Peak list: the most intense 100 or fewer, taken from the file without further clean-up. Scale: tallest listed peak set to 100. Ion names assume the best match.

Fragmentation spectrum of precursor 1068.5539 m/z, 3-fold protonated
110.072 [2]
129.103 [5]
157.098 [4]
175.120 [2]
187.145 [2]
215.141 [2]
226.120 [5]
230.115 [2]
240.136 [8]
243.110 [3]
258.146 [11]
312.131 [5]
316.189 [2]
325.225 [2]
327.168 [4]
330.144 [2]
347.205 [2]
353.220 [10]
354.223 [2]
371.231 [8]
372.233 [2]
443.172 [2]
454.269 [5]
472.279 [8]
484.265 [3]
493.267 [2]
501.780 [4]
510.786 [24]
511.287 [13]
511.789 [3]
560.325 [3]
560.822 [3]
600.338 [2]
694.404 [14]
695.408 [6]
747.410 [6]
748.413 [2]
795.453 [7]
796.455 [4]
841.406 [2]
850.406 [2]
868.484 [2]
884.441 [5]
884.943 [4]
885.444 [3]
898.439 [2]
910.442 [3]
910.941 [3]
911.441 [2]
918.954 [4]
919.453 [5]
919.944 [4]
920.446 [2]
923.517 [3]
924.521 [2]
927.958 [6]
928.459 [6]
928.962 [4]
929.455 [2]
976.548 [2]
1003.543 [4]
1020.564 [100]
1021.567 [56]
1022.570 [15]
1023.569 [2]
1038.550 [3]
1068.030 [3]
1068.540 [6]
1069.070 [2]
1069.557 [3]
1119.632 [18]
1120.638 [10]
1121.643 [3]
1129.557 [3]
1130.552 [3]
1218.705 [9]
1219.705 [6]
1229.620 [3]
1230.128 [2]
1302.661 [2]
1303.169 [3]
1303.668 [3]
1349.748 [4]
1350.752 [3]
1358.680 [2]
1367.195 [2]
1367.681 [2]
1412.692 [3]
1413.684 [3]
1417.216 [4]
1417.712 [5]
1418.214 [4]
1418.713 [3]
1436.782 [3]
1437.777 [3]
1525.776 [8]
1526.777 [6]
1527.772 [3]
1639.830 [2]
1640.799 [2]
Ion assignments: [(175.12, "y1"), (347.21, "y3"), (484.27, "y4"), (694.40, "y6"), (795.45, "y7"), (923.52, "y8"), (1020.56, "y9"), (510.79, "y9^2"), (1119.63, "y10"), (560.33, "y10^2"), (1218.71, "y11"), (1349.75, "y12"), (1436.78, "y13"), (1302.66, "y22^2"), (1417.22, "y24^2"), (157.10, "b1"), (258.15, "b2"), (371.23, "b3"), (472.28, "b4"), (600.34, "b5"), (747.41, "b6"), (1129.56, "b9"), (1412.69, "b11"), (1525.78, "b12"), (1639.83, "b13"), (884.44, "b14^2"), (927.96, "b15^2"), (1003.54, "y9-NH3"), (501.78, "y9-H2O^2"), (240.14, "b2-H2O"), (353.22, "b3-H2O"), (454.27, "b4-H2O"), (918.95, "b15-H2O^2"), (129.10, "a1"), (187.15, "internal TI-CO"), (215.14, "internal TI"), (226.12, "internal PQ"), (230.12, "internal TQ"), (243.11, "internal NQ"), (312.13, "internal NQS-H2O"), (316.19, "internal TIT"), (327.17, "internal PQT"), (330.14, "internal NQS"), (110.07, "H immonium"), (354.22, "b3-H2O M+1"), (372.23, "b3 M+1"), (511.29, "y9^2 M+1"), (511.79, "y9^2 M+2"), (560.82, "y10^2 M+1"), (695.41, "y6 M+1"), (748.41, "b6 M+1"), (796.46, "y7 M+1"), (884.94, "b14^2 M+1"), (885.44, "b14^2 M+2"), (919.45, "b15-H2O^2 M+1"), (924.52, "y8 M+1"), (928.46, "b15^2 M+1"), (928.96, "b15^2 M+2"), (929.46, "b15^2 M+3"), (1021.57, "y9 M+1"), (1022.57, "y9 M+2"), (1023.57, "y9 M+3"), (1120.64, "y10 M+1"), (1121.64, "y10 M+2"), (1130.55, "b9 M+1"), (1219.71, "y11 M+1"), (1303.17, "y22^2 M+1"), (1303.67, "y22^2 M+2"), (1350.75, "y12 M+1"), (1413.68, "b11 M+1"), (1417.71, "y24^2 M+1"), (1418.21, "y24^2 M+2"), (1418.71, "y24^2 M+3"), (1437.78, "y13 M+1"), (1526.78, "b12 M+1"), (1527.77, "b12 M+2")]
Leading candidate: [+43.0058]-LTITQFMNHPWINQSMVVPQTPLHTAR
Match probability: 0.99
Mods: carbamylation on the N-terminus | Elemental formula: C143H223N41O39S2 | Monoisotopic mass: 3202.6168 Da | Matched intensity: 90% | Bonds covered: 21 of 26 | Organism: Homo sapiens | Neutral mass: 3202.640 Da | Order taken from the database: M7-H9, P10-W11, P22-L23, T25-A26

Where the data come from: The sample derives from Homo sapiens. The protease used was trypsin. Fragment ions were generated by HCD.